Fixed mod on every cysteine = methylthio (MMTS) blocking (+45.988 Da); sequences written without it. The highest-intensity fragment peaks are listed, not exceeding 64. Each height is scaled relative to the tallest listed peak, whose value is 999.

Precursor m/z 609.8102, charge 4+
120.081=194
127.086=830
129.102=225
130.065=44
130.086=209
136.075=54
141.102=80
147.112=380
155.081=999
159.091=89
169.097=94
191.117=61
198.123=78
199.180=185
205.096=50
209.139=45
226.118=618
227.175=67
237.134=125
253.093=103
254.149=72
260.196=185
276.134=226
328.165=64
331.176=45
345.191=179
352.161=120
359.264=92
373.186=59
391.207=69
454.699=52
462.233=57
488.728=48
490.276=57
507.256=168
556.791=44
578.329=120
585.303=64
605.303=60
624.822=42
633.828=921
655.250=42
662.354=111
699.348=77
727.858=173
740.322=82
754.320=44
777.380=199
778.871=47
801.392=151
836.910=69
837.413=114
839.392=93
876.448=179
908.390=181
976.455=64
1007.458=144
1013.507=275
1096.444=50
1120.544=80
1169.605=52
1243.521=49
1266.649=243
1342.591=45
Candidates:
* LIVHDPSTQNLELHVYDWEK - 90%
Modifications: none; Monoisotopic mass: 2435.2121 Da; Precursor error: -0.2 ppm; Share of listed intensity explained: 18%; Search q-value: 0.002; Order not shown by the fragments: V3-D5, P6-L13, Y16-D17, W18-E19
Annotated peaks:
* 147.112 = y1
* 462.233 = y3
* 740.322 = y5
* 839.392 = y6
* 976.455 = y7
* 488.728 = y7²⁺
* 227.175 = b2
* 578.329 = b5
* 129.102 = y1-H2O
* 130.086 = y1-NH3
* 778.871 = y12-NH3²⁺
* 199.180 = a2
* 605.303 = p-H2O⁴⁺
* 136.075 = imm Y
* 159.091 = imm W
Likely co-fragmented peptide: GPAFGMPGVHVDGMDVLK/3 at m/z 609.63, with b2 155.081, b3 226.118, y2 260.196, y3 359.264, b4 373.186, y6 662.354, y7 777.380, y8 876.448, y9 1013.507, y12 1266.649

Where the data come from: The specimen is from Marchantia polymorpha. The sample was digested using trypsin. Instrument: Orbitrap Exploris 480 (fragmentation by HCD).